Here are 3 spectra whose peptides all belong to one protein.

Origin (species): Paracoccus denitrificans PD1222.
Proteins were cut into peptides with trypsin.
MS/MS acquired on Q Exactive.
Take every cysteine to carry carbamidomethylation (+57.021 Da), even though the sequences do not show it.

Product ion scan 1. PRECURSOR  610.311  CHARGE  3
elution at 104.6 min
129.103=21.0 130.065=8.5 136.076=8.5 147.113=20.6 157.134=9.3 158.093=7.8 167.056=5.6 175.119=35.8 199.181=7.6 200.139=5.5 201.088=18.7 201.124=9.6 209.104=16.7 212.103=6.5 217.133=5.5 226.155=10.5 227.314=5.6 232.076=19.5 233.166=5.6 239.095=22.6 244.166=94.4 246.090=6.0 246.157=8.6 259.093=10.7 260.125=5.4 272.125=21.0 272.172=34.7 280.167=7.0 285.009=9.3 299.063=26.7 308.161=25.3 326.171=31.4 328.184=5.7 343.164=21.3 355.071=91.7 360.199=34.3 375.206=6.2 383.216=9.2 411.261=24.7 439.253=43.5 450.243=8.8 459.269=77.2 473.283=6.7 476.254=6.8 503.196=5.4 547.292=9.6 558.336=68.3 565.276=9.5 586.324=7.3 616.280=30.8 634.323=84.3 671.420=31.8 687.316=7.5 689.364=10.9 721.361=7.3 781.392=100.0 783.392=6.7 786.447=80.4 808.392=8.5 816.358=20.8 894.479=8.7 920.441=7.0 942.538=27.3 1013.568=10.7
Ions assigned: 175.119 -> y1; 246.157 -> y2; 360.199 -> y3; 459.269 -> y4; 558.336 -> y5; 671.420 -> y6; 786.447 -> y7; 942.538 -> y9; 1013.568 -> y10; 232.076 -> b2; 503.196 -> b5; 616.280 -> b6; 687.316 -> b7; 816.358 -> b8; 158.093 -> y1-17; 272.125 -> int. AEA; 328.184 -> int. VDL; 343.164 -> int. AGVD
Candidates, best first:
#1 ACAEALAEAGVDLVVNAR: 99%

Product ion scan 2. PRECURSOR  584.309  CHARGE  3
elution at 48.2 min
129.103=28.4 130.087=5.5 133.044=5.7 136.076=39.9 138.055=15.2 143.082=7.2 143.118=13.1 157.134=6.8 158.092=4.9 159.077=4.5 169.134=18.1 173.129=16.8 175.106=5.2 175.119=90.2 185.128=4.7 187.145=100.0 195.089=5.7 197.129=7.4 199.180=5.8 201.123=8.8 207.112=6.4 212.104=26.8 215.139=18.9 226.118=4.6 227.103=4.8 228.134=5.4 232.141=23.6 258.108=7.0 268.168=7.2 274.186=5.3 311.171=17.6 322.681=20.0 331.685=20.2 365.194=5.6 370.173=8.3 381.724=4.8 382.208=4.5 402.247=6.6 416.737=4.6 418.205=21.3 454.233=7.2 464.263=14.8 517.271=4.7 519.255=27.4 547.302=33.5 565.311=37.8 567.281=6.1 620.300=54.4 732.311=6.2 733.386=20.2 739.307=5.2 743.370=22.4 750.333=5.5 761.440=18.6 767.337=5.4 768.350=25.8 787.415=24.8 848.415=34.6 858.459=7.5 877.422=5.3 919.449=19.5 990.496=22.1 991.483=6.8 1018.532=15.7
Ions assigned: 175.119 -> y1; 232.141 -> y2; 418.205 -> y4; 519.255 -> y5; 620.300 -> y6; 733.386 -> y7; 848.415 -> y8; 919.449 -> y9; 990.496 -> y10; 195.089 -> b2; 365.194 -> b4; 464.263 -> b5; 565.311 -> b6; 331.685 -> b7^2; 761.440 -> b8; 416.737 -> b9^2; 1018.532 -> b11; 158.092 -> y1-17; 547.302 -> b6-18; 322.681 -> b7-18^2; 143.082 -> int. AA; 159.077 -> int. TG; 169.134 -> int. PV-28; 173.129 -> int. VT-28; 187.145 -> int. IT-28; 197.129 -> int. PV; 201.123 -> int. VT; 215.139 -> int. IT; 228.134 -> int. GVA; 258.108 -> int. AAD; 268.168 -> int. PVA; 454.233 -> int. PVAAD
Candidates, best first:
#1 HGVAVTPVAADITTGEGR: 99%

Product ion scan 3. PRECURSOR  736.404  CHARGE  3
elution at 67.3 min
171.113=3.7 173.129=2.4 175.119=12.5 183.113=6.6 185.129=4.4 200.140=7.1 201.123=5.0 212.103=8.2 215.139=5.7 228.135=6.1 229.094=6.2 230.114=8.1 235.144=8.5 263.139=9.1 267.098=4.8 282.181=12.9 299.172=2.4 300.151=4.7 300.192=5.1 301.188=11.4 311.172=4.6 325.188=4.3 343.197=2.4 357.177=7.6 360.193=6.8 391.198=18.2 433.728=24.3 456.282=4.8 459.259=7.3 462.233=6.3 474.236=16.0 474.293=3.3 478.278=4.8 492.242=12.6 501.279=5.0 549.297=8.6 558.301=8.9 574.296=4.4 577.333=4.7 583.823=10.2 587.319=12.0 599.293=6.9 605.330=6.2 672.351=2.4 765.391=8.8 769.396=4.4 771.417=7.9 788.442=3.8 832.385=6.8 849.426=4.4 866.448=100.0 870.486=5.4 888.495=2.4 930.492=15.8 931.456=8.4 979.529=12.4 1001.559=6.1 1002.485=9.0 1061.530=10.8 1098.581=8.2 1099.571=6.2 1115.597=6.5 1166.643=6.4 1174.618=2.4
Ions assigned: 175.119 -> y1; 391.198 -> y3; 462.233 -> y4; 599.293 -> y5; 300.151 -> y5^2; 769.396 -> y7; 866.448 -> y8; 433.728 -> y8^2; 979.529 -> y9; 228.135 -> b2; 299.172 -> b3; 788.442 -> b8; 1001.559 -> b10; 501.279 -> b10^2; 1115.597 -> b11; 558.301 -> b11^2; 849.426 -> y8-17; 672.351 -> b7-17; 771.417 -> b8-17; 870.486 -> b9-17; 1098.581 -> b11-17; 549.297 -> b11-18^2; 200.140 -> a2; 171.113 -> int. VA; 229.094 -> int. NN
Candidates, best first:
#1 QVAPHGVVVNNLLPGIHATDR: 99%

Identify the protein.
Short-chain dehydrogenase/reductase SDR (Pden_2349, A1B4J5).

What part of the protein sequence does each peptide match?
ACAEALAEAGVDLVVNAR (22-39), HGVAVTPVAADITTGEGR (55-72), QVAPHGVVVNNLLPGIHATDR (171-191).

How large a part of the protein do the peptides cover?
They cover 22% of the protein, 57 of its 260 residues.